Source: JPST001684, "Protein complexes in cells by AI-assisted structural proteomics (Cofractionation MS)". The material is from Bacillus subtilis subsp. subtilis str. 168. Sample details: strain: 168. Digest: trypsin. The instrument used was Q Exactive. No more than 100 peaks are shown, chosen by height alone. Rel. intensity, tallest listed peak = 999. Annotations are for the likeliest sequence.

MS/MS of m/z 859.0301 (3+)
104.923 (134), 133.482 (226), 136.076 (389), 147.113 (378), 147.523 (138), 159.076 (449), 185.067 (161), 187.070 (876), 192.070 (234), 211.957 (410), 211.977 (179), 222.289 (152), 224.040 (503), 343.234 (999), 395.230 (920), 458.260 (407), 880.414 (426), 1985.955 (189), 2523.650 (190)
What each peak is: immonium Y = 136.076, y(1) = 147.113, a(2) = 159.076, b(2) = 187.070, y(3) = 343.234, y(4) = 458.260, y(8) = 880.414
Candidate: DAADQTGDIDADDQTYGM[Oxidation]FADPVK - 60%
Measured neutral mass: 2574.068 Da